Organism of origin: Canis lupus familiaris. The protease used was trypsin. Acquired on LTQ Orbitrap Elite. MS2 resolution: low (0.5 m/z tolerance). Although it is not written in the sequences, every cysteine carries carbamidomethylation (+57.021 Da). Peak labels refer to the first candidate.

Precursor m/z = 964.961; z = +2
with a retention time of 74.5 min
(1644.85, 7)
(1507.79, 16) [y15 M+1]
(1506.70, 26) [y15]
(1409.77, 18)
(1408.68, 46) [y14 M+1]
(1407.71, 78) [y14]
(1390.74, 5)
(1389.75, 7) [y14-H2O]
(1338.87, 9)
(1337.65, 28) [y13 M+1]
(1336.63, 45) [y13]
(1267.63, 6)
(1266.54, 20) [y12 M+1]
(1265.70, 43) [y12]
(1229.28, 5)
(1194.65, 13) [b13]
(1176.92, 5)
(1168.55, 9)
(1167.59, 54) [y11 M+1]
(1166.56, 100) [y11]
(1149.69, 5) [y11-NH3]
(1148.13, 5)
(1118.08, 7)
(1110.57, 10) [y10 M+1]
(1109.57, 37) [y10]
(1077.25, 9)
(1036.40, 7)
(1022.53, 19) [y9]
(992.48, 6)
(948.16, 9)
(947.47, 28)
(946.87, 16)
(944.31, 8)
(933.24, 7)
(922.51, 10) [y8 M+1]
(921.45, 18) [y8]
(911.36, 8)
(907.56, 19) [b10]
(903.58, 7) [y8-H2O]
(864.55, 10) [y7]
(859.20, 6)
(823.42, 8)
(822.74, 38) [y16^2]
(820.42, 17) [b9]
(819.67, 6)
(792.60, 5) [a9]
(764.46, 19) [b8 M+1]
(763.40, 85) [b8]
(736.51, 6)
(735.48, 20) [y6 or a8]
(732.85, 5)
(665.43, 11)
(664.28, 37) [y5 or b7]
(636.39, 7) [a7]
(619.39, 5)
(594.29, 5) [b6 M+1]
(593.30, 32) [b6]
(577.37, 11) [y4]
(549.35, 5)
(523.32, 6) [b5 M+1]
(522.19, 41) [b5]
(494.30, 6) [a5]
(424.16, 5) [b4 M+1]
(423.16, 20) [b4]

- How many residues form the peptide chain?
  Peptide length = 19 residues.

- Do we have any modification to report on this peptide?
  No reportable modification.

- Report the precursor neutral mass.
  The neutral mass is 1927.907 Da, from (m/z − 1.00728) × 2.

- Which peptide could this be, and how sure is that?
  DAVHVAAVGSTGEASSWER
Conf.: confident

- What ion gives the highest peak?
  The ion at m/z 1166.56 is y11, corresponding to the last 11 residues (GSTGEASSWER), charge 1+.

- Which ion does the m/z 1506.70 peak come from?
  The signal at m/z 1506.70 corresponds to y15, namely the last 15 residues (VAAVGSTGEASSWER), charge 1+.

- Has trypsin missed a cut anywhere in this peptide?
  No site was missed.

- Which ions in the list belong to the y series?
  y4, y7, y8, y9, y10, y11, y12, y13, y14, y15 and y16.